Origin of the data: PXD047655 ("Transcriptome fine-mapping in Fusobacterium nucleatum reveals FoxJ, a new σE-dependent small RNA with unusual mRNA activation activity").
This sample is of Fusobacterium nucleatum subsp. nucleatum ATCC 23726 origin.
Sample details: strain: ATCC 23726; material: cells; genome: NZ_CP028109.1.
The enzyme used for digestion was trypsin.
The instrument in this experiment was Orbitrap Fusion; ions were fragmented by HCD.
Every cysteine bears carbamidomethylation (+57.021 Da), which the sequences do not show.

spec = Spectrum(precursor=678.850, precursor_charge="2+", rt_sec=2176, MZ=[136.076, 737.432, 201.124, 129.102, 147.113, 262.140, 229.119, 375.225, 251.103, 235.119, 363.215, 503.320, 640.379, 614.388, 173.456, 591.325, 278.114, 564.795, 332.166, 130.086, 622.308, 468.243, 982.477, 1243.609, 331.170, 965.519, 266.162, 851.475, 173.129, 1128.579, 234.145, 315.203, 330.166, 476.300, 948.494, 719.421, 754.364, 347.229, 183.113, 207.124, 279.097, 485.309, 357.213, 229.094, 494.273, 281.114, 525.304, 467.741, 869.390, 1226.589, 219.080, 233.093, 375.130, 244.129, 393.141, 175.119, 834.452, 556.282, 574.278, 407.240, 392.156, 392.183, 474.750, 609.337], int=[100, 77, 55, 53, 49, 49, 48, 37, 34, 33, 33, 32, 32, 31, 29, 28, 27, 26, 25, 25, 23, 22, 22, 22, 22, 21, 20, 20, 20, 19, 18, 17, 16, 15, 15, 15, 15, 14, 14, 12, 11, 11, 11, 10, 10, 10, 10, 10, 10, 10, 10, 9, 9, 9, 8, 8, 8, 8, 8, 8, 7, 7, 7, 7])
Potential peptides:
1. IDYNNPHKLDK, probability 0.99
Chemical formula: C60H93N17O19; Matched intensity: 76%; Bond coverage: 10 of 10; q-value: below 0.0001; Source protein: Lipoprotein (HMPREF0397_0384, D5RAZ9); Species: Fusobacterium nucleatum; Observed mass: 1355.685 Da
Fragment ions:
y1-18	129.10
y1-17	130.09
Imm-Y	136.08
y1	147.11
a2	201.12
internal-PH-28	207.12
internal-NN	229.09
b2	229.12
internal-PH	235.12
y2-18	244.13
internal-DY-28	251.10
y2	262.14
internal-HK	266.16
internal-YN	278.11
internal-DY	279.10
y3-18	357.21
internal-PHK	363.22
y3	375.23
internal-YNN	392.16
b3	392.18
internal-DYN	393.14
y8-17^2+	474.75
internal-PHKL	476.30
y4-18	485.31
internal-HKLD	494.27
y4	503.32
y9-17^2+	556.28
y9^2+	564.80
internal-PHKLD	591.33
y10^2+	622.31
y5	640.38
y6-18	719.42
y6	737.43
y7-17	834.45
y7	851.48
y8-17	948.49
y8	965.52
b8	982.48
y9	1128.58
y10-17	1226.59
y10	1243.61